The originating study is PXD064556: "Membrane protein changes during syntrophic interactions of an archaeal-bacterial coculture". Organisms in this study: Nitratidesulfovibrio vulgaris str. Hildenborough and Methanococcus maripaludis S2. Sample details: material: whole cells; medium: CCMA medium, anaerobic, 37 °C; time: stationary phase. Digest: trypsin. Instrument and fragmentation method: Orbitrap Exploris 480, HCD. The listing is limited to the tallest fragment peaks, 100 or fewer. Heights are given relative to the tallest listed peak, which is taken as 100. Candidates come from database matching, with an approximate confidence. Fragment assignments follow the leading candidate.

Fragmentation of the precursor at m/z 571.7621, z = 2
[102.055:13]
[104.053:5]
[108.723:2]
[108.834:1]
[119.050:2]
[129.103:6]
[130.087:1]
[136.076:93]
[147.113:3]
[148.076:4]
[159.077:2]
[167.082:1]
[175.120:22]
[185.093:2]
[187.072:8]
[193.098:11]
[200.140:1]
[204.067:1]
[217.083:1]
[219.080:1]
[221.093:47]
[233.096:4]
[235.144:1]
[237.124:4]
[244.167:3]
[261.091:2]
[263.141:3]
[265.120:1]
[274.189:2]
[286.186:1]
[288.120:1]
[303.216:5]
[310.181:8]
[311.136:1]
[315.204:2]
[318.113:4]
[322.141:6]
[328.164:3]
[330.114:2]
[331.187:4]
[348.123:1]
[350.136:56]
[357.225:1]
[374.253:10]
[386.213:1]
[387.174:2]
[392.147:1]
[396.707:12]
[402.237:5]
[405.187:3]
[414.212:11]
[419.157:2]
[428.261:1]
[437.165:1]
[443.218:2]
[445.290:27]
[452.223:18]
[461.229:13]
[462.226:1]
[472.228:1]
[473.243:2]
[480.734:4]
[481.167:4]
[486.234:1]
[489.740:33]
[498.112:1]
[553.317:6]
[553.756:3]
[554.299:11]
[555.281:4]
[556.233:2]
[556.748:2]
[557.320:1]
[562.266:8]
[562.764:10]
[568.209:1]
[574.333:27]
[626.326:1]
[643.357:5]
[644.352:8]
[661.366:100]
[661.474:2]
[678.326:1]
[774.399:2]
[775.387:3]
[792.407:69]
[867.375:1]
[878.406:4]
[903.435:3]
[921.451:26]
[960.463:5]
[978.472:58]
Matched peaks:
147.11 y1
678.33 y5
878.41 y7
265.12 b2
867.38 b7
129.10 y1-H2O
130.09 y1-NH3
237.12 a2
102.06 imm. E
104.05 imm. M
136.08 imm. Y
Top hit: TYAEMRDEK (0.80); another sequence or form (0.20)
Observed mass: 1141.510 Da
Probable co-eluting peptide: YGEMSEAAKR, 2+, precursor 571.27. Ions: y1 175.12, b2 221.09, y2 303.22, b3 350.14, y3 374.25, y4 445.29, b5 568.21, y5 574.33, y6 661.37, y7 792.41, y8 921.45, y9 978.47